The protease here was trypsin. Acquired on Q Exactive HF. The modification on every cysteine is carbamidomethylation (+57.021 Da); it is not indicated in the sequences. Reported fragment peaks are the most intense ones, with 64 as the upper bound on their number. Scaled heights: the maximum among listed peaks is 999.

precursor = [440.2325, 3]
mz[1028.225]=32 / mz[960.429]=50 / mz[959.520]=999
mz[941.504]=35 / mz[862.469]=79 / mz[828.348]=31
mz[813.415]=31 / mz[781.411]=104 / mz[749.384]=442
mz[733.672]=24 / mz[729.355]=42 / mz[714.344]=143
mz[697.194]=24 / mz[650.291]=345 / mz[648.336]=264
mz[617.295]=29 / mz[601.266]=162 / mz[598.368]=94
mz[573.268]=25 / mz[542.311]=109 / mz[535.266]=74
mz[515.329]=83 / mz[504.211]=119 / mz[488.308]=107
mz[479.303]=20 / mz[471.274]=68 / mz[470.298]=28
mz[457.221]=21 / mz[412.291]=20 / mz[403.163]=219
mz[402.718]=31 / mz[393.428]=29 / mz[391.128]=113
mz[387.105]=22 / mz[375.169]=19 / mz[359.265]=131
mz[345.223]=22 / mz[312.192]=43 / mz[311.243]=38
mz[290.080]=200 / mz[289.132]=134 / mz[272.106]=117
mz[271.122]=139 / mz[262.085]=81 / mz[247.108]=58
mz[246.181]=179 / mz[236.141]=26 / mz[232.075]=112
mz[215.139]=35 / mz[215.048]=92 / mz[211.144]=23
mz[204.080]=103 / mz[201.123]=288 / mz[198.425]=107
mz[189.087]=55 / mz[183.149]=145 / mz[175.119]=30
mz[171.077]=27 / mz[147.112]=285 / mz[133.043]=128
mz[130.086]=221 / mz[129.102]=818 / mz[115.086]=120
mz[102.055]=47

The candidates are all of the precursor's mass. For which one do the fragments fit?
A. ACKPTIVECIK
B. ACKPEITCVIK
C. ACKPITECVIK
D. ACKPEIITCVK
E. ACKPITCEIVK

It's E: ACKPITCEIVK. Matched b and y ions: 6 for A, 7 for B, 9 for C, 6 for D and 11 for E.

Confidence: 99%
Fragment ions: [(102.055, "imm E"), (129.102, "y1-18"), (130.086, "y1-17"), (133.043, "imm C(cam)"), (147.112, "y1"), (183.149, "int PI-28"), (204.080, "a2"), (211.144, "int PI"), (215.139, "int IT"), (232.075, "b2"), (236.141, "y4-17^2+"), (246.181, "y2"), (262.085, "int TC"), (289.132, "int CK"), (290.080, "int CE"), (312.192, "int PIT"), (359.265, "y3"), (375.169, "int ITC"), (391.128, "int TCE"), (403.163, "int CEI"), (457.221, "b4"), (470.298, "y4-18"), (488.308, "y4"), (504.211, "int ITCE"), (601.266, "int PITCE"), (648.336, "y5"), (714.344, "int PITCEI"), (749.384, "y6"), (862.469, "y7"), (941.504, "y8-18"), (959.520, "y8"), (960.429, "b8")]